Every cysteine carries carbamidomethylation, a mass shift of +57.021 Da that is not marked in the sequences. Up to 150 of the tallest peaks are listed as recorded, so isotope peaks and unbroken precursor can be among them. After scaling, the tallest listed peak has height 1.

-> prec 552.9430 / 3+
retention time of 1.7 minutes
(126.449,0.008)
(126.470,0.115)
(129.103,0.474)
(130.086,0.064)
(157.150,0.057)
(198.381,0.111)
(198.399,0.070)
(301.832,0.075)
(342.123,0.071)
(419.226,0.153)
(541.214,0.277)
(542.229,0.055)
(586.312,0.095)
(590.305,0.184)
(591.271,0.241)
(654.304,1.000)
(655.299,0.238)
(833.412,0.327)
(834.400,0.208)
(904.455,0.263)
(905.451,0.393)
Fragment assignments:
mz,ion
419.226,y4
591.271,y6 +GD
833.412,y9 +GGK
904.455,y10 +A
342.123,b3 +M[Oxidation]GH
541.214,b6 +AGA
654.304,b7 +I
129.103,y1-H2O
130.086,y1-NH3
590.305,b7-CH4SO
Suggested sequence: M[Oxidation]GHAGAIVAGGKGDANSK
How sure: 90%
Other contenders: none
Chemical formula: C67H113N23O24S
Calculated monoisotopic mass: 1655.8050 Da
Backbone bonds with an ion: 7 of 17
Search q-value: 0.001
Species: Sordaria macrospora
Neutral mass: 1655.807 Da
Residues whose order the peaks leave open: M1-H3, A4-A6, G10-K12, G13-D14, A15-K18

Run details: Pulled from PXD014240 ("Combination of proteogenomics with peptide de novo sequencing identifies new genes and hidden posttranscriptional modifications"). This one is from Sordaria macrospora. Peptides were produced with trypsin as the protease.